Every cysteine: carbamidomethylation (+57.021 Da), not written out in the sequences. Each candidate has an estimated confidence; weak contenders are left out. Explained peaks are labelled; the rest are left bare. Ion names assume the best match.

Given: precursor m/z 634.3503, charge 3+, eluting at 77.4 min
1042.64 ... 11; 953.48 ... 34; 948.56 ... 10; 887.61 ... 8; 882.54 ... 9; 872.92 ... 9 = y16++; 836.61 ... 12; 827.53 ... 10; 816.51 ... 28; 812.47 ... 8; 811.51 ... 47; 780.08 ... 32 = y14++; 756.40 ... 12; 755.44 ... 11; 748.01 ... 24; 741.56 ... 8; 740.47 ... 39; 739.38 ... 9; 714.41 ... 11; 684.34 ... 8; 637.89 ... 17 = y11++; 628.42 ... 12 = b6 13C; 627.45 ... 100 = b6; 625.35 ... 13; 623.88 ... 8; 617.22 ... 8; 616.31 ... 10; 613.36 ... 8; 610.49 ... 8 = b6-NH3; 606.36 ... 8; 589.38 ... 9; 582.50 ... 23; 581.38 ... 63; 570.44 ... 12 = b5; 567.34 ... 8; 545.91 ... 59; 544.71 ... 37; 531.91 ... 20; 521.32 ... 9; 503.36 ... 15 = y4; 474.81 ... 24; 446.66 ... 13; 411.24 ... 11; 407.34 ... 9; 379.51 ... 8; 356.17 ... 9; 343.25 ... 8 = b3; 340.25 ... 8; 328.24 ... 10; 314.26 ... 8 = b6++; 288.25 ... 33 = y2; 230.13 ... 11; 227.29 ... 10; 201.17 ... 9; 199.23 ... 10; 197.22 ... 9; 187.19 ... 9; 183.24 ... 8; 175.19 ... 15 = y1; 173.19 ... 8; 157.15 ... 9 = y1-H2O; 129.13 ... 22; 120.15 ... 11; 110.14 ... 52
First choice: RVSLNGNIISVNMTNLR
Confidence: 0.98
Mods: none
Molecular formula: C79H141N27O25S
Calculated mass: 1900.0313 Da
Cleavages seen: 7 of 16
Precursor neutral mass: 1900.029 Da
Stretches of unproven order: V2-S3, L4-N5, N7-M13, T14-N15

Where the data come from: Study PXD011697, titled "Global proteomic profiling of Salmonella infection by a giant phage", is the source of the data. Recorded for this sample: organism: Salmonella enterica serovar Typhimurium; material: cells; medium: M9CA medium with glucose. Digestion was done with trypsin. Instrument | Orbitrap Fusion Lumos. Fragment masses are of low resolution, good to about 0.5 m/z.